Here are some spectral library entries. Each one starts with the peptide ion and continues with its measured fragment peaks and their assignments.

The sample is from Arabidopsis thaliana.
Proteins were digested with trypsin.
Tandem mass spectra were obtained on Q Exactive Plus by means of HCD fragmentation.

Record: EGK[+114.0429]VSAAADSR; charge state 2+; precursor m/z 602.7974
110.072	9	?
128.083	4	?
129.102	31	?
130.087	4	?
136.076	19	?
141.102	6	?
143.117	5	?
147.113	13	?
157.134	8	?
161.512	4	?
173.091	5	?
173.127	4	?
175.119	9	y1
178.060	4	?
189.088	3	?
195.088	50	?
215.868	3	?
249.159	7	?
253.172	4	?
261.154	4	?
262.151	23	y2
277.154	13	?
315.164	4	?
340.140	5	?
354.176	4	?
358.151	100	?
373.206	5	?
375.200	5	?
376.201	7	?
409.206	8	?
411.198	10	b3-H2O
429.208	13	b3
443.237	8	?
448.210	6	y4
471.235	38	?
482.272	7	?
501.745	12	?
507.269	4	?
510.267	13	b4-H2O
519.251	11	y5
536.771	10	?
545.782	8	?
550.251	6	?
551.230	4	?
568.253	14	?
574.292	4	?
585.302	5	?
586.256	6	?
590.289	11	y6
593.309	4	?
593.795	19	precursor-H2O 2+
594.284	5	precursor-NH3 2+
597.287	4	?
629.327	4	?
649.310	8	?
677.320	46	y7
765.307	5	?
776.392	27	y8
989.065	5	?
1020.492	8	?
1067.109	4	?
Reliability: 99%

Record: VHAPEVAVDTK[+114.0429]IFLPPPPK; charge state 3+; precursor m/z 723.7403
101.071	15	?
102.055	12	imm E
110.071	39	imm H
116.071	29	?
120.081	65	imm F
129.102	54	y1-H2O
130.086	18	y1-NH3
136.076	100	?
141.102	18	?
143.118	18	?
147.113	31	y1
157.134	19	?
159.077	7	?
159.092	13	?
161.092	13	?
169.097	13	?
169.134	7	?
171.113	8	y3 2+
173.129	7	?
175.119	25	?
183.149	14	?
185.128	15	?
185.166	11	?
186.123	10	?
187.107	11	?
187.144	93	?
189.087	14	?
190.054	12	?
199.180	16	?
201.123	18	?
204.134	7	?
211.144	13	?
212.103	7	?
213.086	9	?
215.139	46	?
229.119	8	?
229.155	16	?
230.113	15	?
232.139	11	?
233.164	20	?
235.144	32	?
237.135	24	b2
242.149	7	?
258.144	10	?
261.159	15	?
263.139	41	?
268.129	9	?
271.141	8	?
277.118	8	?
278.114	8	?
286.140	13	?
288.202	11	?
293.112	8	?
308.171	23	b3
310.176	20	?
341.220	9	y3
438.270	13	y4
439.266	14	?
471.233	7	?
493.272	17	?
535.326	34	y5
553.307	17	?
605.650	10	?
605.983	18	?
611.301	7	?
618.325	7	?
625.353	7	?
651.353	7	?
660.658	8	?
667.328	8	?
668.365	10	?
669.380	11	?
706.358	8	?
714.885	9	?
717.349	17	?
740.413	10	?
761.406	7	b13 2+
778.401	8	?
783.382	8	?
795.483	13	y7
803.440	11	b8
811.949	7	?
837.896	8	?
873.403	11	?
890.429	21	?
907.963	14	?
908.476	19	?
918.472	7	b9
921.436	8	?
929.935	12	?
933.952	9	?
934.926	7	?
954.463	18	?
977.508	12	?
985.535	14	?
990.967	8	?
1017.510	8	?
1067.586	8	?
1349.654	9	?
1366.697	8	?
Reliability: 99%